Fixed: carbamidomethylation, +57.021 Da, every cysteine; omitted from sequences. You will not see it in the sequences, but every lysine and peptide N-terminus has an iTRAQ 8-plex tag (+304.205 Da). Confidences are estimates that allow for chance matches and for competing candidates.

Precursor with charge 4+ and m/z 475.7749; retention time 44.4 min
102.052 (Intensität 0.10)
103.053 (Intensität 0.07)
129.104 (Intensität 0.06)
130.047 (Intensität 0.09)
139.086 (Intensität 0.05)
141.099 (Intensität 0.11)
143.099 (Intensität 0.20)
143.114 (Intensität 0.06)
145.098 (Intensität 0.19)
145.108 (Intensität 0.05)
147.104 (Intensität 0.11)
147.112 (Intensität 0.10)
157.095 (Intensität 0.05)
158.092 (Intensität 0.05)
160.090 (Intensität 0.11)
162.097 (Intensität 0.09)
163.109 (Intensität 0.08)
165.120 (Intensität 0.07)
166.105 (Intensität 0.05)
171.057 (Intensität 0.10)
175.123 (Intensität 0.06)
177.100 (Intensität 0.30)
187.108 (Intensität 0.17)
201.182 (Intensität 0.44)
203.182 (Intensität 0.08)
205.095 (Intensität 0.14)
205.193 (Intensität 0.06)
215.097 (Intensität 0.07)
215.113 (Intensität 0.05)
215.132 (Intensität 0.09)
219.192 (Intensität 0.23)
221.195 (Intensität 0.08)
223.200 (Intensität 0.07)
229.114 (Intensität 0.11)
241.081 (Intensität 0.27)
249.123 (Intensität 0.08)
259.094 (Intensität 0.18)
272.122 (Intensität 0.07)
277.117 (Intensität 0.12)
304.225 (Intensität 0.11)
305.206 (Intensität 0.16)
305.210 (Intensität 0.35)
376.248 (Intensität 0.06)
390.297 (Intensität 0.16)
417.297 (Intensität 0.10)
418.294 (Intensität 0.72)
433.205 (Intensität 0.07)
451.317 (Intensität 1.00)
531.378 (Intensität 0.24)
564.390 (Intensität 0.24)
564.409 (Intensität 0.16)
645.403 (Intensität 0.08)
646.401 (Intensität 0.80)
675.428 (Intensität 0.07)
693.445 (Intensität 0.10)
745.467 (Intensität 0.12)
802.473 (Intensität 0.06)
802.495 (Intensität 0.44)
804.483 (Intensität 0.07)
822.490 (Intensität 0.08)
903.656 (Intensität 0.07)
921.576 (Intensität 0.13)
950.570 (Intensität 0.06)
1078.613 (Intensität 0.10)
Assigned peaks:
- int(GF-CO), 177.100
- int(GF), 205.095
- int(EE-H2O), 241.081
- int(FE-CO), 249.123
- int(EE), 259.094
- int(DVG), 272.122
- int(FE), 277.117
- intact tag, 305.210
- a1, 390.297
- b1, 418.294
- int(VGFE), 433.205
- y1, 451.317
- b2, 531.378
- y2, 564.409
- b3, 646.401
- y3-H2O, 675.428
- y3, 693.445
- b4, 745.467
- b5, 802.495
- y4-H2O, 804.483
- y4, 822.490
- b7, 1078.613
Sequences that fit:
1) ILDVGFEEELK - 99%
Formula: C73[13C]14H142N18[15N]2O26
Monoisotopic mass: 1899.0815 Da
Precursor error: -5.8 ppm
Share of listed intensity explained: 56%
Protein's organism: Mus musculus
Order not shown by the fragments: F6-E7

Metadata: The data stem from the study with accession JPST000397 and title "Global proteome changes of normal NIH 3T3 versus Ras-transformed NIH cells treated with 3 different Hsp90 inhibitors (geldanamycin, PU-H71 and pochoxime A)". Sample: Mus musculus. The sample: material: cultured fibroblast cells; time: 24 h treatment; medium: DMEM with 10% fetal bovine serum; mixed in run: normal NIH-3T3 and Ras-transformed NIH-3T3 cells treated with vehicle (DMSO), geldanamycin, PU-H71 or pochoxime A. Enzyme: trypsin. Instrument: TripleTOF 5600.